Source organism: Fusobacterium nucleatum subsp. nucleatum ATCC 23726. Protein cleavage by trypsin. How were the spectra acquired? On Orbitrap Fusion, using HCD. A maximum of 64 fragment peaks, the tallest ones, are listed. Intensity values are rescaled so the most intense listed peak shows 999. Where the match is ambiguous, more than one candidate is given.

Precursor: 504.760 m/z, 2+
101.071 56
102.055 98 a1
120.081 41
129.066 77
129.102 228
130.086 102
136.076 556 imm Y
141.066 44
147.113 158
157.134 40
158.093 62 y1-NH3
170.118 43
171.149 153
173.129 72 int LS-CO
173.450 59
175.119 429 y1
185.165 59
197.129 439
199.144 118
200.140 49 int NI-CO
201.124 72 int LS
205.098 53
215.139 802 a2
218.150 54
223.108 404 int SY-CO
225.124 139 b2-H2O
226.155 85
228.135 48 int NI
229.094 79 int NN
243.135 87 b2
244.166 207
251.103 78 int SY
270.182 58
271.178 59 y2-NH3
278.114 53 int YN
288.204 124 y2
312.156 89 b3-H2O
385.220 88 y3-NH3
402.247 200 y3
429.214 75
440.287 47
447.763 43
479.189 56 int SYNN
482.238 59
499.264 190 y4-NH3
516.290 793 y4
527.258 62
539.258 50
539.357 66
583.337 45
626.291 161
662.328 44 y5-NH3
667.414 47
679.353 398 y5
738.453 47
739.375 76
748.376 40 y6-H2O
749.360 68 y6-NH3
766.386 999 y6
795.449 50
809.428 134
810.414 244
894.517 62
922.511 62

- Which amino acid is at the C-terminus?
  Arginine, symbol R.

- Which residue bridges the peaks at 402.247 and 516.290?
  Measured gap 114.043 versus residue mass 114.043: a match to asparagine (N).

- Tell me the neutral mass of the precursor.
  First m/z − 1.00728, then × 2: 1007.505 Da.

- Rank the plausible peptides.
  ELSYNNIR - 99%
Further peaks fit a co-eluting peptide: KPTIVQAIPNRKPSEIPK/4 at m/z 504.81, with y1 147.113, b2 226.155, y2 244.166, b4 440.287, b5 539.357, b6 667.414, b7 738.453